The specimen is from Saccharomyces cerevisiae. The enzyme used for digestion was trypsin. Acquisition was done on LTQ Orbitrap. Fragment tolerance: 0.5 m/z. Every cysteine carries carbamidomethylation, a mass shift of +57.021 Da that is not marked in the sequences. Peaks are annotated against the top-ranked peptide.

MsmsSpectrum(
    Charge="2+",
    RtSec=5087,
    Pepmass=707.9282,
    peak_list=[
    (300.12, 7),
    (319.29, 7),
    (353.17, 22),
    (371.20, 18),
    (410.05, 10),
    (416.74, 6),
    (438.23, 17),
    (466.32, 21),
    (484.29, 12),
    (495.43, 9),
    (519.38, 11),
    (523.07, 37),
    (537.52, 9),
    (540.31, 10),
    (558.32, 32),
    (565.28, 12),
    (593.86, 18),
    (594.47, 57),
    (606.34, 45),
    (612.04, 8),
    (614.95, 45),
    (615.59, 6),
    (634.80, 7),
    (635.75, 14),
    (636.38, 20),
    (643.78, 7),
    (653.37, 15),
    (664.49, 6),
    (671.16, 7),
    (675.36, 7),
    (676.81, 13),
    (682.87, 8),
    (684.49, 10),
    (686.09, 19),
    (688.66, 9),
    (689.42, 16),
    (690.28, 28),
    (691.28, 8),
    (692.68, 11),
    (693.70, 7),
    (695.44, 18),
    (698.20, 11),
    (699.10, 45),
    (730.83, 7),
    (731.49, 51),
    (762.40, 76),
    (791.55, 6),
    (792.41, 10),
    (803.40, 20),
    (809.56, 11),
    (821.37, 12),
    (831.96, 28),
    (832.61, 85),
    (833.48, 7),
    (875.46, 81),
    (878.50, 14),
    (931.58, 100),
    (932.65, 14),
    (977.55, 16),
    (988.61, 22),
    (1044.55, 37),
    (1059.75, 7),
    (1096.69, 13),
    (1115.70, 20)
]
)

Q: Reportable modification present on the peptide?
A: Yep: a heavy SILAC label on R14.

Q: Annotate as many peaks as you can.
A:
300.12,b3
353.17,b4-H2O
371.20,b4
416.74,y8(2+)
438.23,y4
466.32,b5-H2O or y9(2+)
484.29,b5
519.38,y5-H2O
523.07,y10(2+)
537.52,y5
558.32,y11(2+)
565.28,b6-H2O
594.47,y6
614.95,y12(2+)
664.49,y13(2+)
684.49,b7
699.10,prec-H2O(2+)
731.49,y7
803.40,b8-H2O
821.37,b8
832.61,y8
833.48,y8 13C
878.50,b9
931.58,y9
932.65,y9 13C
977.55,b10
1044.55,y10
1115.70,y11

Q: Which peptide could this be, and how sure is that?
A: SVIAIVTHGVLSGR[Label:13C(6)]
Estimated probability: 0.99